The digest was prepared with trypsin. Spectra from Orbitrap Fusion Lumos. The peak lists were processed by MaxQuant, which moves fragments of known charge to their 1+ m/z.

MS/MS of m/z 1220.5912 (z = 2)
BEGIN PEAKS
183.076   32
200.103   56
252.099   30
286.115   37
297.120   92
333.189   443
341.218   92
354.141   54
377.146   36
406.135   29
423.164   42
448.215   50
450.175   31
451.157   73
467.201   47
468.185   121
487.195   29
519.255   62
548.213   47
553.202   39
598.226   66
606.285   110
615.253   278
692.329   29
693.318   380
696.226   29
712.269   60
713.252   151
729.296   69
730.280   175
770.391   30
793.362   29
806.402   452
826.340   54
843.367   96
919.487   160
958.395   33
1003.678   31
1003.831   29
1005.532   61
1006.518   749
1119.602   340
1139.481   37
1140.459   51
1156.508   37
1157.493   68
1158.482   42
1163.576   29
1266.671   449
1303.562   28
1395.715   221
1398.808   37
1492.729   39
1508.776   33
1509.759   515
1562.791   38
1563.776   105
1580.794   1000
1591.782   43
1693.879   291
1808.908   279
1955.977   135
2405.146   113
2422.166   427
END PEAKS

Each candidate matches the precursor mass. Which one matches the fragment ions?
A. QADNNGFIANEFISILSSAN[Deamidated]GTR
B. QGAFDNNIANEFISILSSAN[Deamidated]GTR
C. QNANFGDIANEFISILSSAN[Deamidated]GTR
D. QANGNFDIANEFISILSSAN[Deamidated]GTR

Option D. How many b and y ions match? 15 for A, 14 for B, 15 for C and 17 for D.

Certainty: near certain, 99%
Peaks accounted for:
* 183.076 = b2-NH3
* 200.103 = b2
* 286.115 = internal-NGN
* 297.120 = b3-NH3
* 333.189 = y3
* 354.141 = b4-NH3
* 377.146 = internal-NFD
* 448.215 = y4
* 467.201 = b5-H2O
* 468.185 = b5-NH3
* 519.255 = y5
* 606.285 = y6
* 615.253 = b6-NH3
* 693.318 = y7
* 729.296 = b7-H2O
* 730.280 = b7-NH3
* 806.402 = y8
* 843.367 = b8-NH3
* 919.487 = y9
* 1006.518 = y10
* 1119.602 = y11
* 1156.508 = b11-H2O
* 1157.493 = b11-NH3
* 1266.671 = y12
* 1303.562 = b12-H2O
* 1395.715 = y13
* 1492.729 = y14-NH3
* 1509.759 = y14
* 1562.791 = y15-H2O
* 1563.776 = y15-NH3
* 1580.794 = y15
* 1693.879 = y16
* 1808.908 = y17
* 1955.977 = y18